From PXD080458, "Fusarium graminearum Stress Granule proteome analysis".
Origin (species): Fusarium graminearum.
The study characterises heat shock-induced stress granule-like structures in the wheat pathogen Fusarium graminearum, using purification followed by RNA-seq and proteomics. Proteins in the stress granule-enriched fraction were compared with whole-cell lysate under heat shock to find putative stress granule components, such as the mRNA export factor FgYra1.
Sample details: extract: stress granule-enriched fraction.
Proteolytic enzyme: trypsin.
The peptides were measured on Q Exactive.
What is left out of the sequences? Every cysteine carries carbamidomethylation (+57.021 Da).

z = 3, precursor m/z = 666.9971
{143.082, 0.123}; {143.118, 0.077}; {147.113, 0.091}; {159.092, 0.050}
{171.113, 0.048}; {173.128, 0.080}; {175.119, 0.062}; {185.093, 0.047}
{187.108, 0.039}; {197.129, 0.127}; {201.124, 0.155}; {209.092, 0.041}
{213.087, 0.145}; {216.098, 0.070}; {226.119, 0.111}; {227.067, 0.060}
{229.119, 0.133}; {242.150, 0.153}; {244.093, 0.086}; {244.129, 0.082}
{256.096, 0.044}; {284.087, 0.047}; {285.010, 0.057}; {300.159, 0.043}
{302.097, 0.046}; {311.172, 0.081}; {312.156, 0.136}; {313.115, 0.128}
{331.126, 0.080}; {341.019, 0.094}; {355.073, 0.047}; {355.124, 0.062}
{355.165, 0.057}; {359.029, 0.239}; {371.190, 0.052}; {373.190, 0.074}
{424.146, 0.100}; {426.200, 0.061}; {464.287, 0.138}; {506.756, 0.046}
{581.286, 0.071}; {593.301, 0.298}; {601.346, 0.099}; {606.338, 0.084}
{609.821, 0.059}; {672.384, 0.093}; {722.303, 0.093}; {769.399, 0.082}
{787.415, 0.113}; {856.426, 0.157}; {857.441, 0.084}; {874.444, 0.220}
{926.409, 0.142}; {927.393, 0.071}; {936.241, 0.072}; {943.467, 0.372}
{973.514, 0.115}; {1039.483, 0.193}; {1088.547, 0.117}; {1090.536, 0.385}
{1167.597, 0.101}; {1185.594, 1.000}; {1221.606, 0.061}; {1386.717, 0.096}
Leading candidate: AAVEDGASLPDVSDAHGFIK
Chance of being right: 99%
Other candidates: none
Elemental formula: C87H135N23O31
Calculated mass: 1997.9694 Da
Precursor mass error: +0.0 ppm
Share of listed intensity explained: 44%
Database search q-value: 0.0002
Precursor neutral mass: 1997.969 Da
Residues the ladder does not order: D5-L9, G17-I19
Matched peaks: 143.082: b2; 147.113: y1; 216.098: internal GAS; 242.150: b3; 244.093: internal DGA; 284.087: internal EDG-H2O; 300.159: internal AVE; 302.097: internal EDG; 312.156: internal PDV; 331.126: internal DGAS; 371.190: b4; 464.287: y4; 593.301: y11++; 601.346: y5; 672.384: y6; 769.399: y7-H2O; 787.415: y7; 856.426: y8-H2O; 874.444: y8; 973.514: y9; 1088.547: y10; 1185.594: y11